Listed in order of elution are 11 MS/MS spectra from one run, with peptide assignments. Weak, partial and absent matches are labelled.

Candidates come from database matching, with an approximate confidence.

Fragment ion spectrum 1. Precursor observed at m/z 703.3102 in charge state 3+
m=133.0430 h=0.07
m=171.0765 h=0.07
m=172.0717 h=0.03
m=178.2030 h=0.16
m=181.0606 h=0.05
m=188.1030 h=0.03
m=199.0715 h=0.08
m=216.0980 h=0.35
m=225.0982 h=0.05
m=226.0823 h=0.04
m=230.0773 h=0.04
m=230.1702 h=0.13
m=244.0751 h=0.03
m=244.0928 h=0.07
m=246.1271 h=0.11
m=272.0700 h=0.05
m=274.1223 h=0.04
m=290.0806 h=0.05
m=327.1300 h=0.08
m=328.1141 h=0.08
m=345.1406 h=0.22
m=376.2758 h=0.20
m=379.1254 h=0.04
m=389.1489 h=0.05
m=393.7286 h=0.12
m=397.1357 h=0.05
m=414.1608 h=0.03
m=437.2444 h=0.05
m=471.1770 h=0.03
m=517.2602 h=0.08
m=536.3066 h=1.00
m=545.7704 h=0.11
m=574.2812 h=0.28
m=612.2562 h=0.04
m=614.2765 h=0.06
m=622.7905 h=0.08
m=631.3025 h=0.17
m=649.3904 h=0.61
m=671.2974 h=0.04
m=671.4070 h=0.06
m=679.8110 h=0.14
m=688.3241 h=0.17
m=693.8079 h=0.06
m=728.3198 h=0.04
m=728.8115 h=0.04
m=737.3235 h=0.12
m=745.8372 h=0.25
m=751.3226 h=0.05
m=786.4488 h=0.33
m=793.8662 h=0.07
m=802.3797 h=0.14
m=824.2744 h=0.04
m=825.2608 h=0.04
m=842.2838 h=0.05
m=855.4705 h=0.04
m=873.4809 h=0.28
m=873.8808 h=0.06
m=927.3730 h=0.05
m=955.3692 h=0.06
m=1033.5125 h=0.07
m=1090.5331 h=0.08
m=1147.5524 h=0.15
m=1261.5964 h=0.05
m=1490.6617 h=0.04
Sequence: TNEC(cam)LDNNGGC(cam)SHIC(cam)K(tmt)
Certainty: very high
Precursor error: +0.2 ppm
Explained intensity: 85%
Bond coverage: 14 of 15
Observed mass: 2106.909 Da
Ions assigned: 536.31 y_2; 649.39 y_3; 216.10 b_2; 786.45 y_4; 873.48 y_5; 574.28 y_8^2+; 745.84 y_11^2+; 345.14 b_3; 376.28 y_1; 631.30 y_9^2+; 688.32 y_10^2+; 1147.55 y_8; 802.38 y_12^2+; 679.81 y_10-17^2+; 230.17 cleaved tag; 393.73 y_4^2+; 737.32 y_11-17^2+; 545.77 y_7^2+; 246.13 internal C(cam)L-28; 199.07 b_2-17; 327.13 b_3-18; 328.11 b_3-17; 1090.53 y_7; 622.79 y_9-17^2+; 517.26 y_6^2+; 133.04 C(cam) immonium; 244.09 internal NE; 793.87 y_12-17^2+; 1033.51 y_6; 873.88 y_13-17^2+; 290.08 internal EC(cam); 437.24 y_5^2+; 1261.60 y_9; 225.10 internal SH; 272.07 internal EC(cam)-18; 389.15 internal C(cam)LD; 274.12 internal C(cam)L; 1490.66 y_11; 855.47 y_5-18; 226.08 internal NE-18; 230.08 internal DN; 172.07 internal NG; 188.10 a_2

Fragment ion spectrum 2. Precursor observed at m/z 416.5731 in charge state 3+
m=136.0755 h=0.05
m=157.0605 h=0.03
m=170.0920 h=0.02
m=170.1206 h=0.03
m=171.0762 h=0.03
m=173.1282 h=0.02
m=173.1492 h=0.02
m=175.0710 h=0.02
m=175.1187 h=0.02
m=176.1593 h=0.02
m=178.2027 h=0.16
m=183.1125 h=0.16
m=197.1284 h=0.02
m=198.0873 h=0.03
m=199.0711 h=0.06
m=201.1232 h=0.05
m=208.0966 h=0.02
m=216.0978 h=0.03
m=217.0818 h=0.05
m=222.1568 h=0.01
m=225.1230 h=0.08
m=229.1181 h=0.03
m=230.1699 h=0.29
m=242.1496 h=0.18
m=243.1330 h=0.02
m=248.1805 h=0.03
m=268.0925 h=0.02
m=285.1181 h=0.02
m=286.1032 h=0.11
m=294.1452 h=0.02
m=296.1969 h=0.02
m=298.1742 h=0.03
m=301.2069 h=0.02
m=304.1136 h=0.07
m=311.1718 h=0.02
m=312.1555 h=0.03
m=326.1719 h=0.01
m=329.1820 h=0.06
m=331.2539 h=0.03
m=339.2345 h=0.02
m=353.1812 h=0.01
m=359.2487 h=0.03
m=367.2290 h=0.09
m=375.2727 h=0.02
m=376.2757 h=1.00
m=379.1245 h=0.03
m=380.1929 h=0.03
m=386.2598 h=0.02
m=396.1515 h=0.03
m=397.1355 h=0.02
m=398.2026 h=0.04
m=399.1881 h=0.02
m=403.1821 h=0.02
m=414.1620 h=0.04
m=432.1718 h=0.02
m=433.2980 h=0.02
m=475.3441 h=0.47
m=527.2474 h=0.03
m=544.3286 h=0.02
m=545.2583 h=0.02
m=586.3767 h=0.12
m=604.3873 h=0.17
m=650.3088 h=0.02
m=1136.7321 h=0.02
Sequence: LQSSEVEVK(tmt)
Certainty: very high
Precursor error: +0.2 ppm
Explained intensity: 73%
Bond coverage: 6 of 8
Observed mass: 1246.697 Da
Ions assigned: 376.28 y_1; 475.34 y_2; 230.17 cleaved tag; 242.15 b_2; 604.39 y_3; 586.38 y_3-18; 286.10 internal SSE-18; 225.12 b_2-17; 304.11 internal SSE; 199.07 internal SE-18; 329.18 b_3; 201.12 internal EV-28; 217.08 internal SE; 398.20 b_4-18; 157.06 internal SS-18; 229.12 internal EV; 312.16 b_3-17; 216.10 internal QS; 527.25 b_5-18; 359.25 y_1-17; 198.09 internal QS-18; 403.18 internal SSEV; 311.17 b_3-18; 175.07 internal SS; 432.17 internal QSSE; 399.19 b_4-17; 545.26 b_5

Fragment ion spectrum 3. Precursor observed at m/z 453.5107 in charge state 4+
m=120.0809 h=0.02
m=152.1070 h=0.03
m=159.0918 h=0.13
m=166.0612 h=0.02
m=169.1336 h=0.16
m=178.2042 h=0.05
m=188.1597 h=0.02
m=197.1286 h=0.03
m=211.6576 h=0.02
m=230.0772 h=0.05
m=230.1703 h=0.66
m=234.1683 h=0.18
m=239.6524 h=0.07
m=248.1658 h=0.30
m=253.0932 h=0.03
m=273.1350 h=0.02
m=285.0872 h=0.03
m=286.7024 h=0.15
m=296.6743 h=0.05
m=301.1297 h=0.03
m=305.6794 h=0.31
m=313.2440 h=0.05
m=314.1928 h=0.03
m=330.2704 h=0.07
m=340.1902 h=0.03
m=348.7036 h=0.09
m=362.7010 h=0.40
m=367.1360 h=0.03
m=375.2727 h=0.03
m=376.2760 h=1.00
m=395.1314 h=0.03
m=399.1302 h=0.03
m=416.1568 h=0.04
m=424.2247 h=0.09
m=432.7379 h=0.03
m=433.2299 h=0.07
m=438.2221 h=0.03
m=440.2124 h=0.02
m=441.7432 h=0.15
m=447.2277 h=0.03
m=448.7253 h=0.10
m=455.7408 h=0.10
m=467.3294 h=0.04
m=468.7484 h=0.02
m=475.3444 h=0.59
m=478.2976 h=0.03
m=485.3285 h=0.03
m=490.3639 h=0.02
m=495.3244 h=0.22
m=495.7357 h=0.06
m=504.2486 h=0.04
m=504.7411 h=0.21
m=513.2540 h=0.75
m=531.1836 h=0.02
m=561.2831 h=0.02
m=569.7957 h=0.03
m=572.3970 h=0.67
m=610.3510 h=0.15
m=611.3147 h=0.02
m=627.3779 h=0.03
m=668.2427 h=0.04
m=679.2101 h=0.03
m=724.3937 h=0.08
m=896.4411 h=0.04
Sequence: K(tmt)HDNWDLTPVK(tmt)
Certainty: moderate
Alternatives: (tmt)-KHDNWDLTPVK(tmt) (very low)
Observed mass: 1810.014 Da
Ions assigned under the best match: 376.28 y_1; 513.25 b_6^2+; 572.40 y_3; 230.17 cleaved tag; 475.34 y_2; 362.70 b_4^2+; 305.68 b_3^2+; 248.17 b_2^2+; 495.32 b_2; 504.74 b_6-17^2+; 169.13 internal PV-28; 286.70 y_3^2+; 610.35 b_3; 159.09 W immonium; 455.74 b_5^2+; 724.39 b_4; 330.27 a_1; 239.65 b_2-17^2+; 296.67 b_3-18^2+; 230.08 internal DN; 467.33 a_2; 416.16 internal DNW; 504.25 b_6-18^2+; 301.13 internal NW; 447.23 b_5-17^2+; 197.13 internal PV; 253.09 internal HD; 478.30 b_2-17; 569.80 b_7^2+; 367.14 internal HDN; 273.14 internal NW-28; 611.31 b_8-18^2+; 561.28 b_7-17^2+; 531.18 internal DNWD

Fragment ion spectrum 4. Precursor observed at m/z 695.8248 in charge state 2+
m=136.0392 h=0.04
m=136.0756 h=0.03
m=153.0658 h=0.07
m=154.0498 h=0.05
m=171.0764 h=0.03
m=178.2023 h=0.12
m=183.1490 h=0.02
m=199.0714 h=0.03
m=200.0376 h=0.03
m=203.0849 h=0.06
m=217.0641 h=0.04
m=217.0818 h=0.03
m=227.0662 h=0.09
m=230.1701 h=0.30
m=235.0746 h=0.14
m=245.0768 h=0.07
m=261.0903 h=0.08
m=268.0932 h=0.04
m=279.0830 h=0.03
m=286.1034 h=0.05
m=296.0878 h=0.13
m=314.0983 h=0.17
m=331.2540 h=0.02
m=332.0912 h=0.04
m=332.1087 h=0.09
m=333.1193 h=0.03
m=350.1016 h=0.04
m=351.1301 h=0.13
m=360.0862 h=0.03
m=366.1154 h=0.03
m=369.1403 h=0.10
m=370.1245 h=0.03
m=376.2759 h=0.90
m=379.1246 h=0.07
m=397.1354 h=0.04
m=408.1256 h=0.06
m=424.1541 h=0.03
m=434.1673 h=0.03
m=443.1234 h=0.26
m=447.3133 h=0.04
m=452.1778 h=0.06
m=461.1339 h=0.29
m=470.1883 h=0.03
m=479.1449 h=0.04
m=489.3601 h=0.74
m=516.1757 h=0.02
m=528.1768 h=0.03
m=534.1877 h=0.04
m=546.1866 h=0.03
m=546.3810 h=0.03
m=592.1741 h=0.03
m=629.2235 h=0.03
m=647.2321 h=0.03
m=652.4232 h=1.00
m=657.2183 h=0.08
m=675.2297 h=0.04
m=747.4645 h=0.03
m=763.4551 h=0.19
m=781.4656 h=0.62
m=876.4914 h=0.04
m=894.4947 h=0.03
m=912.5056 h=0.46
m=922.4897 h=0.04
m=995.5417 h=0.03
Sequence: EDSM(ox)MEYLK(tmt)
Certainty: very high
Precursor error: -0.6 ppm
Explained intensity: 75%
Bond coverage: 7 of 8
Observed mass: 1389.635 Da
Ions assigned: 652.42 y_3; 376.28 y_1; 489.36 y_2; 781.47 y_4; 912.51 y_5; 230.17 cleaved tag; 461.13 b_4-18; 763.46 y_4-18; 314.10 b_3-18; 235.07 internal SM(ox); 332.11 b_3; 227.07 b_2-18; 261.09 internal ME; 245.08 b_2; 408.13 internal M(ox)ME; 479.14 b_4; 350.10 internal DSM(ox); 675.23 b_6-64; 217.06 internal SM(ox)-18; 332.09 internal DSM(ox)-18; 136.08 Y immonium; 366.12 internal SM(ox)M; 279.08 internal M(ox)M; 995.54 y_6-64; 592.17 b_5-18; 217.08 a_2; 424.15 internal MEY; 894.49 y_5-18; 546.19 b_5-64

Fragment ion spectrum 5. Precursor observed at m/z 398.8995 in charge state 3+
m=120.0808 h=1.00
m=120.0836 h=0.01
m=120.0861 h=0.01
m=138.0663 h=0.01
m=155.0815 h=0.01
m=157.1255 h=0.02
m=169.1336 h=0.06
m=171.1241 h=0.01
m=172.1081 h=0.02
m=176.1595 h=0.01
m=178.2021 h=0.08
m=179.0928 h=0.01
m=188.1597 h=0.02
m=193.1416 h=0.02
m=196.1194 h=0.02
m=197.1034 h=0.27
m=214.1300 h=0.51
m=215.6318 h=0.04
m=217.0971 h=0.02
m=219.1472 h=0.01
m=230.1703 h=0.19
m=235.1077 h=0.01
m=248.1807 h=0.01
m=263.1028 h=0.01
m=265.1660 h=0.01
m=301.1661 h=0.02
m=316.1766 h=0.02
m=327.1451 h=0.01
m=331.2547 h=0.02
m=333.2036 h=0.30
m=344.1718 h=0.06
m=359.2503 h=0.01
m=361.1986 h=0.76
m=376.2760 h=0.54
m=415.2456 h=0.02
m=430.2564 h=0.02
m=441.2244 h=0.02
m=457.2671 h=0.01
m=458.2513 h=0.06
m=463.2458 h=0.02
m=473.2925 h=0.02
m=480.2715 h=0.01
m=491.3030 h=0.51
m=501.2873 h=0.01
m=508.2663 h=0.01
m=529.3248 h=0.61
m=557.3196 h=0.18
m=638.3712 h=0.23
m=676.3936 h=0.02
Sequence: GRFPVFDK(tmt)
Certainty: very high
Precursor error: +0.6 ppm
Explained intensity: 91%
Bond coverage: 6 of 7
Observed mass: 1193.677 Da
Ions assigned: 120.08 F immonium; 361.20 b_3; 529.32 a_5; 376.28 y_1; 214.13 b_2; 491.30 y_2; 333.20 a_3; 197.10 b_2-17; 638.37 y_3; 230.17 cleaved tag; 557.32 b_5; 344.17 b_3-17; 458.25 b_4; 473.29 y_2-18; 441.22 b_4-17; 430.26 a_4; 196.12 b_2-18; 235.11 internal FD-28; 359.25 y_1-17; 263.10 internal FD

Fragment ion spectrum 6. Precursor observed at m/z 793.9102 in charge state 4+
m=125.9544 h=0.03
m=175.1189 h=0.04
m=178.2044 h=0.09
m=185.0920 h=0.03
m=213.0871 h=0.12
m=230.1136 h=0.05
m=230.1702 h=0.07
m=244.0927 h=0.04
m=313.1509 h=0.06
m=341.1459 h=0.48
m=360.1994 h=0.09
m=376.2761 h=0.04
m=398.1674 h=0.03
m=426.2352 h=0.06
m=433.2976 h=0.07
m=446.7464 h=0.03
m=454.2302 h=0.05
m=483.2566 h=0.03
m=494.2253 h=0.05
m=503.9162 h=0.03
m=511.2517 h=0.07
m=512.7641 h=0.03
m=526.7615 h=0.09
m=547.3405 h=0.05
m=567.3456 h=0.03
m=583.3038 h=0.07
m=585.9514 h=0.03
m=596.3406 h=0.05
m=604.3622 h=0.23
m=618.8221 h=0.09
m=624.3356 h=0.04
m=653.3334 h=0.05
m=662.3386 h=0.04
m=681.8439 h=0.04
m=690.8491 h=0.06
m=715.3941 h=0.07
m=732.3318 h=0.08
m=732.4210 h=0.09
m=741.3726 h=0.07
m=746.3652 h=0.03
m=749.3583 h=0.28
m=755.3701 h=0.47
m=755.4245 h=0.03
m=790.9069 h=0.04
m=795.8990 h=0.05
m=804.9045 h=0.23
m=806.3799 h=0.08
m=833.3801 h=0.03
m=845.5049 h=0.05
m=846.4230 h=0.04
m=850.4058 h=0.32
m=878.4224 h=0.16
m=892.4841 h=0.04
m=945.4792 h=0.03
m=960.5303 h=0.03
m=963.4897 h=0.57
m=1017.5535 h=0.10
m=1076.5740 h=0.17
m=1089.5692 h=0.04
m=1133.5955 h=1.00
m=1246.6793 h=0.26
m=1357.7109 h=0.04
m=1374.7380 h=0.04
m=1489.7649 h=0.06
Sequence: (tmt)-SLHTSHC(cam)LASGEVM(ox)VSTLGDLQGNGK(tmt)
Certainty: very high
Precursor error: +1.8 ppm
Explained intensity: 34%
Bond coverage: 19 of 25
Observed mass: 3171.612 Da
Ions assigned: 755.37 b_12^2+; 604.36 y_4; 804.90 b_13^2+; 878.42 b_14^2+; 1017.55 y_8; 732.42 y_5; 526.76 b_7^2+; 618.82 b_9^2+; 583.30 b_8^2+; 433.30 y_2; 715.39 y_5-17; 230.17 cleaved tag; 690.85 b_11^2+; 653.33 b_10-18^2+; 845.50 y_6; 547.34 y_3; 795.90 b_13-18^2+; 662.34 b_10^2+; 376.28 y_1; 681.84 b_11-18^2+; 892.48 b_6; 567.35 b_3; 746.37 b_12-18^2+; 503.92 b_12^3+; 755.42 b_5; 960.53 y_7; 585.95 b_14^3+; 446.75 b_6^2+

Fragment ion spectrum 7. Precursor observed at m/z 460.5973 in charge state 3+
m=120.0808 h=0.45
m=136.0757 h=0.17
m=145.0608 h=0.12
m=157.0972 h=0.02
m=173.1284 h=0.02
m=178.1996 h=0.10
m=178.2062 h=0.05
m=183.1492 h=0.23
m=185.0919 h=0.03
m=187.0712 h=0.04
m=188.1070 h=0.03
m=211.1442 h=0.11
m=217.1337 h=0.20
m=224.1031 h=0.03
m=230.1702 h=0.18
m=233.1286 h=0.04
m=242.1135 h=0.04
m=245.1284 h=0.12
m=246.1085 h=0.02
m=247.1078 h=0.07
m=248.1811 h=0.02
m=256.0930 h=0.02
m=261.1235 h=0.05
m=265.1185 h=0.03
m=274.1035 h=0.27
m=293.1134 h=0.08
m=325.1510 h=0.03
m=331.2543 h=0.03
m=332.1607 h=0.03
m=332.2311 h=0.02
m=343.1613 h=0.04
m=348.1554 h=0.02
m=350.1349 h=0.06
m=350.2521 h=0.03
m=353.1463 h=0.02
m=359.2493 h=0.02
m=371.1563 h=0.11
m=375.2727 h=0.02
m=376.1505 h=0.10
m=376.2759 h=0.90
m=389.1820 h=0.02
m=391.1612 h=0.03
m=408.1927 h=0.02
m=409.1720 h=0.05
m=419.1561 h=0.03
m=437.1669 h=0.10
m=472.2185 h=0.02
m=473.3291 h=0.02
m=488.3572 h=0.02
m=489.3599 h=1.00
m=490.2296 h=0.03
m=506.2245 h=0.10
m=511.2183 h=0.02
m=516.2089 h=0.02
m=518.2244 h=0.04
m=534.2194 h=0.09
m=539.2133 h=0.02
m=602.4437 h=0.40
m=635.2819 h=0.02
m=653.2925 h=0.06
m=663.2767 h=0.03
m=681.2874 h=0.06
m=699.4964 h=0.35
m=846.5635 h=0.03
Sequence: SGEYPFPLIK(tmt)
Certainty: very high
Precursor error: +0.1 ppm
Explained intensity: 84%
Bond coverage: 8 of 9
Observed mass: 1378.770 Da
Ions assigned: 489.36 y_2; 376.28 y_1; 120.08 F immonium; 602.44 y_3; 699.50 y_4; 274.10 b_3; 183.15 internal PL-28; 217.13 internal PF-28; 230.17 cleaved tag; 136.08 Y immonium; 145.06 b_2; 245.13 internal PF; 211.14 internal PL; 437.17 b_4; 506.22 a_5; 534.22 b_5; 293.11 internal EY; 653.29 a_6; 681.29 b_6; 350.13 internal GEY; 409.17 a_4; 261.12 internal YP; 187.07 internal GE; 233.13 internal YP-28; 265.12 internal EY-28; 419.16 b_4-18; 663.28 b_6-18; 350.25 y_4^2+; 846.56 y_5; 246.11 a_3; 516.21 b_5-18; 256.09 b_3-18; 408.19 internal YPF; 359.25 y_1-17

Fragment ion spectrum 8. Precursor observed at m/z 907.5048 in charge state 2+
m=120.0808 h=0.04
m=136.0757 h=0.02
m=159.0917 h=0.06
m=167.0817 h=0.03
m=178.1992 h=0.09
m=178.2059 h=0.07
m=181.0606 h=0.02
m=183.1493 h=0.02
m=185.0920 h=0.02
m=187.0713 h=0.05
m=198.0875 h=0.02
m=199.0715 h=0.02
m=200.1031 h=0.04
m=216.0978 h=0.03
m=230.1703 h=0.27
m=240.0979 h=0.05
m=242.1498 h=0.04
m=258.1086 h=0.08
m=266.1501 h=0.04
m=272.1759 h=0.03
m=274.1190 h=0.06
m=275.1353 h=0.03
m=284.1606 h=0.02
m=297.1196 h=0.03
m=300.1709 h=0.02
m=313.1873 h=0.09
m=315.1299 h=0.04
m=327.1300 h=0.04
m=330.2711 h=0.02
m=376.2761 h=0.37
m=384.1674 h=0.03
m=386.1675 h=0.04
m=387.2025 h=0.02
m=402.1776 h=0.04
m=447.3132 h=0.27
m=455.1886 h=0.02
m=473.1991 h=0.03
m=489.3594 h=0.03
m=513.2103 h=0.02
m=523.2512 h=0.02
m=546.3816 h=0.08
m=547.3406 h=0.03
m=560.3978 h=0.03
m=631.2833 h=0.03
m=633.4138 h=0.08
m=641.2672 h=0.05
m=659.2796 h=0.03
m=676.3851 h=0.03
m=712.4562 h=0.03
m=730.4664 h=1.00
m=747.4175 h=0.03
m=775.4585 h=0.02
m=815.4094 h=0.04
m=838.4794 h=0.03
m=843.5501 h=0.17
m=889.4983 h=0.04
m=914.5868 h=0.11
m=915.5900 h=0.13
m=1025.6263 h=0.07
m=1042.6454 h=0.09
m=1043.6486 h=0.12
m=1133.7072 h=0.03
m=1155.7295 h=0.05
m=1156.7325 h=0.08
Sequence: AGEQSWIQALPSVAK(tmt)
Certainty: very high
Precursor error: +0.7 ppm
Explained intensity: 80%
Bond coverage: 12 of 14
Observed mass: 1812.995 Da
Ions assigned: 730.47 y_5; 376.28 y_1; 447.31 y_2; 230.17 cleaved tag; 843.55 y_6; 1043.65 y_8 isotope; 914.59 y_7; 1042.65 y_8; 313.19 internal IQA; 546.38 y_3; 633.41 y_4; 258.11 b_3; 1025.63 y_8-17; 159.09 W immonium; 274.12 internal SW; 187.07 internal GE; 641.27 b_6-18; 1155.73 y_9; 240.10 b_3-18; 315.13 internal GEQ; 402.18 internal QSW; 266.15 internal PSV-18; 242.15 internal IQ; 386.17 b_4; 200.10 internal QA; 384.17 internal QSW-18; 631.28 a_6; 712.46 y_5-18; 216.10 internal QS; 272.18 internal WI-28; 659.28 b_6; 167.08 internal PS-18; 473.20 b_5; 297.12 internal GEQ-18; 185.09 internal PS; 387.20 internal SWI; 455.19 b_5-18; 300.17 internal WI; 198.09 internal QS-18; 284.16 internal PSV

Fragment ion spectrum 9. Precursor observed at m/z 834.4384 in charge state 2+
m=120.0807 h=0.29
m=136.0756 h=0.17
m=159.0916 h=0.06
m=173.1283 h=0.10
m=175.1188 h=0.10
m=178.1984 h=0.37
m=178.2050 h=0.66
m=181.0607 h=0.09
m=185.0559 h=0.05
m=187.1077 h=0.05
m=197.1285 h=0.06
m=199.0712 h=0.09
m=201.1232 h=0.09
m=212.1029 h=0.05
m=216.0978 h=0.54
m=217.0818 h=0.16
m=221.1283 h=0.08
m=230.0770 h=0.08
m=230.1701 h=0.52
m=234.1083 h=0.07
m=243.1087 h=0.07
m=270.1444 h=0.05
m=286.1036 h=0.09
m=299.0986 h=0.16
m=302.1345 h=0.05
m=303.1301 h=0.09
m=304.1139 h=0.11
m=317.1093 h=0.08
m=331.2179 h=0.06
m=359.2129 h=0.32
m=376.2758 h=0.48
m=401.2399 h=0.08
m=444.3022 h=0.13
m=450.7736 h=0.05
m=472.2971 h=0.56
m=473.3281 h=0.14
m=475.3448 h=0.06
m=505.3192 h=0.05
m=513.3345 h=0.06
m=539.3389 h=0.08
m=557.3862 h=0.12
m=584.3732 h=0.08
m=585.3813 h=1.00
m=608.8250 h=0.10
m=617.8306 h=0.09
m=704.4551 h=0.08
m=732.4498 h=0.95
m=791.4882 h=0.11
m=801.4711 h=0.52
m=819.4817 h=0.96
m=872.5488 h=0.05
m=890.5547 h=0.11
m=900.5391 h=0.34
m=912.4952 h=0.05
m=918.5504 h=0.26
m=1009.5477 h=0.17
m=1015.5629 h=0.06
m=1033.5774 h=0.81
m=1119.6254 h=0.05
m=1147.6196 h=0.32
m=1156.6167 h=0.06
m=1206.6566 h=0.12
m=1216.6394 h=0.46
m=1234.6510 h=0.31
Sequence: (tmt)-ELLFSVDNSISQS
Certainty: very high
Precursor error: +0.3 ppm
Explained intensity: 74%
Bond coverage: 10 of 12
Observed mass: 1666.862 Da
Ions assigned: 585.38 b_3; 819.48 b_5; 732.45 b_4; 1033.58 b_7; 472.30 b_2; 216.10 y_2-18; 801.47 b_5-18; 230.17 cleaved tag; 1216.64 b_9-18; 900.54 b_6-18; 359.21 b_1; 1147.62 b_8; 1234.65 b_9; 120.08 F immonium; 918.55 b_6; 217.08 y_2-17; 299.10 internal DNS-18; 444.30 a_2; 1206.66 a_9; 557.39 a_3; 304.11 y_3-17; 791.49 a_5; 890.55 a_6; 173.13 internal SI-28; 201.12 internal SI; 303.13 y_3-18; 230.08 internal DN; 704.46 a_4; 317.11 internal DNS; 234.11 y_2; 331.22 a_1; 1015.56 b_7-18; 187.11 internal SV; 302.13 internal SVD; 1119.63 a_8

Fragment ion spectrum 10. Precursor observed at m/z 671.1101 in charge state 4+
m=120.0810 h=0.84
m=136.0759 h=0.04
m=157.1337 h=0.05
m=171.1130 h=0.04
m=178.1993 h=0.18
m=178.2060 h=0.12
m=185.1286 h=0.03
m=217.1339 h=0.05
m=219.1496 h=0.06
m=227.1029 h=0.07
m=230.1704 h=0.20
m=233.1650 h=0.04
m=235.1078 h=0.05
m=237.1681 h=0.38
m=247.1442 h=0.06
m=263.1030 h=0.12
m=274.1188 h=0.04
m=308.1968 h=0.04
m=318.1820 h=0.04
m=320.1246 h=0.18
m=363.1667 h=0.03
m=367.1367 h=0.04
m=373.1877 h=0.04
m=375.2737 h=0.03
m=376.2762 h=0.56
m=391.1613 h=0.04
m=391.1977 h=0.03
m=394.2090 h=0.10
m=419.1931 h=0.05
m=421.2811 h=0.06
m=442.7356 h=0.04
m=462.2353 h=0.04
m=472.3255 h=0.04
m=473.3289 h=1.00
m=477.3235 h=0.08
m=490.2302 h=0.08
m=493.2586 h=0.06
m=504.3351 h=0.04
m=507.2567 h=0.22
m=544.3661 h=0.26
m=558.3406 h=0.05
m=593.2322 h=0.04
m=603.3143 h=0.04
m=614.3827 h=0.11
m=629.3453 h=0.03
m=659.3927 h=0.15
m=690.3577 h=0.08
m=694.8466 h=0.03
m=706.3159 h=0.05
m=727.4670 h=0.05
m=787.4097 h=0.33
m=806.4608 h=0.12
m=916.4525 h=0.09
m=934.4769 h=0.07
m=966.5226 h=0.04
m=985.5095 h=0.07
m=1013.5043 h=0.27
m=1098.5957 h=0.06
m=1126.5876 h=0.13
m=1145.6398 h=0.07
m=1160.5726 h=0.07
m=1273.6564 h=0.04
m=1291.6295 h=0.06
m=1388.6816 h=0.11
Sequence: GDFVALFPPLIHNDPEIFDAPK(tmt)
Certainty: very high
Precursor error: +0.3 ppm
Explained intensity: 63%
Bond coverage: 11 of 21
Observed mass: 2680.411 Da
Ions assigned: 473.33 y_2; 120.08 F immonium; 376.28 y_1; 237.17 y_2^2+; 544.37 y_3; 230.17 cleaved tag; 320.12 b_3; 659.39 y_4; 263.10 internal DF; 806.46 y_5; 690.36 internal PLIHND; 490.23 b_5; 227.10 internal PE; 1145.64 y_8; 247.14 internal FV; 421.28 internal PPLI; 219.15 internal FV-28; 157.13 internal AL-28; 558.34 internal PPLIH; 419.19 b_4; 235.11 internal DF-28; 603.31 b_6; 462.24 a_5; 318.18 internal FVA; 308.20 internal PPL; 367.14 internal HND; 966.52 y_15^2+; 171.11 internal VA; 185.13 internal AL; 391.20 a_4

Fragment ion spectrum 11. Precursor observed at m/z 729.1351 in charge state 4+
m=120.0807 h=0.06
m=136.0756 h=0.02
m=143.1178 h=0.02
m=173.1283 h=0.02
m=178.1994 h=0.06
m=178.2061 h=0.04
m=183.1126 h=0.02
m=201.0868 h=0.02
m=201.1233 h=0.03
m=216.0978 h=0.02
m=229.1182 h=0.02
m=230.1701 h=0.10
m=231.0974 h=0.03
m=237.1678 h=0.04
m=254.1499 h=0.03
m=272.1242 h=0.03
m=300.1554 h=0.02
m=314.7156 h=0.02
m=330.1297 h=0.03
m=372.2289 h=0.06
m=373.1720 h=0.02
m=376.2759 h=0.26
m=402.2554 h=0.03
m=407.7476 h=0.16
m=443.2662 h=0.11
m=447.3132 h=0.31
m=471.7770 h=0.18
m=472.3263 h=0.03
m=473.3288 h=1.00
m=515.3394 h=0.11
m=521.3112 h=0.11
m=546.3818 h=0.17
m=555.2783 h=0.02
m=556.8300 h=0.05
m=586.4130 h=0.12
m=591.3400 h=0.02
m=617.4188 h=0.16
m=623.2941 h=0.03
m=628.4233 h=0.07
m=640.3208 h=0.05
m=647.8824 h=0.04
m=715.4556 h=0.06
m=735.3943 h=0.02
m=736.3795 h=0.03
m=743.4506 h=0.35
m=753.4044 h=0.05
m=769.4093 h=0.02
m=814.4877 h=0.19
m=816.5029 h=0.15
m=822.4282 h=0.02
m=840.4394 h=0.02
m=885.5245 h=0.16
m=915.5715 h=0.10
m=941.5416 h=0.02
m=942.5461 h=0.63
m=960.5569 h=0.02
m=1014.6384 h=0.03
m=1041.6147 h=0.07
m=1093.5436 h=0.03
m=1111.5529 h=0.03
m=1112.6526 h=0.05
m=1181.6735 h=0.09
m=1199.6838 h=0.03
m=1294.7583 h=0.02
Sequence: QIHNFISTSTFSQYTVVDDIAVAK(tmt)
Certainty: high
Precursor error: -0.3 ppm
Explained intensity: 40%
Bond coverage: 8 of 23
Observed mass: 2912.511 Da
Ions assigned: 942.55 y_7-18; 447.31 y_2; 376.28 y_1; 471.78 y_7-18^2+; 546.38 y_3; 617.42 y_4; 521.31 y_8-18^2+; 230.17 cleaved tag; 1041.61 y_8-18; 120.08 F immonium; 753.40 b_6; 640.32 b_5; 623.29 b_5-17; 330.13 internal VDD; 1111.55 b_10-18; 736.38 b_6-17; 840.44 b_7; 822.43 b_7-18; 735.39 b_6-18; 136.08 Y immonium; 960.56 y_7; 300.16 internal DIA

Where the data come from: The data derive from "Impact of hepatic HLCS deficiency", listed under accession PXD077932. Taxonomy: Mus musculus. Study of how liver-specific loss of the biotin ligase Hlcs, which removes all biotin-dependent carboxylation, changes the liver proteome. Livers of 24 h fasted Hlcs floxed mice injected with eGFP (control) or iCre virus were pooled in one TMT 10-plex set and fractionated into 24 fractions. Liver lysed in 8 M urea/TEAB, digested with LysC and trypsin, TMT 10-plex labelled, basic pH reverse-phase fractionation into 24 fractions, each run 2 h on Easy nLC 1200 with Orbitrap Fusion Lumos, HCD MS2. Recorded for this sample: run type: fraction series; material: liver; genotype: Hlcs floxed; time: 24 h fasted; tmt mix: eGFP-injected control and iCre-injected Hlcs liver knockout; fraction: 4. The proteins underwent trypsin digestion. Precursors were fragmented using HCD; instrument: Orbitrap Fusion Lumos.